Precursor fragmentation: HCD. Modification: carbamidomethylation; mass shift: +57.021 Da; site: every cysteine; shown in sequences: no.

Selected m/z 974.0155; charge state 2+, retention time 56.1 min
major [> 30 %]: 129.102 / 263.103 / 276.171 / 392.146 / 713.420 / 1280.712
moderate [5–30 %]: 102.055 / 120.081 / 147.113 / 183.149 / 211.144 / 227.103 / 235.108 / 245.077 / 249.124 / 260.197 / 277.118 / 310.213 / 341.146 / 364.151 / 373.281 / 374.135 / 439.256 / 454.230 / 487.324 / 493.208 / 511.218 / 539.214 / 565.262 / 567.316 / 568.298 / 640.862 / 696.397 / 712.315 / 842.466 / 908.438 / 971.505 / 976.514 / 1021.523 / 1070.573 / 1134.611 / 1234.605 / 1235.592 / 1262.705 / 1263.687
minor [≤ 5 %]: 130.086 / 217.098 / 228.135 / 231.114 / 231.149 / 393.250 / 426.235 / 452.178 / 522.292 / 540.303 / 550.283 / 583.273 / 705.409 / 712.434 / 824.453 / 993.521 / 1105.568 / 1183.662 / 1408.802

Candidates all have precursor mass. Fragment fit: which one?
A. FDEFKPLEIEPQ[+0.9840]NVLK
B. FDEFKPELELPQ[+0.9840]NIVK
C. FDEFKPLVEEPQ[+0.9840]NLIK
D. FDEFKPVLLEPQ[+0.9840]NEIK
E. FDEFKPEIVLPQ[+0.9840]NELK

Best fit: C
A count of matched b and y ions gives 10 for A, 8 for B, 18 for C, 11 for D and 11 for E.

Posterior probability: 95%
What each peak is: 129.102 y1-18; 392.146 b3; 263.103 b2; 1280.712 y11; 713.420 y6; 276.171 FK internal; 120.081 Imm-F; 341.146 PQ[+0.9840]N internal; 568.298 PLVEE internal; 454.230 PQ[+0.9840]NL internal; 235.108 a2; 245.077 DE internal; 147.113 y1; 971.505 y8; 260.197 y2; 1234.605 b10; 539.214 b4; 364.151 a3; 227.103 EP internal; 842.466 y7; 439.256 PLVE internal; 511.218 a4; 1070.573 y9; 211.144 PL internal; 696.397 y6-17; 310.213 PLV internal; 277.118 EF internal; 487.324 y4; 567.316 PQ[+0.9840]NLI internal; 183.149 PL-28 internal; 976.514 b8; 1263.687 y11-17; 374.135 b3-18; 640.862 y11^2; 249.124 EF-28 internal; 102.055 Imm-E; 1262.705 y11-18; 373.281 y3; 130.086 y1-17; 824.453 y7-18; 1183.662 y10; 1408.802 y12; 228.135 NL internal; 1105.568 b9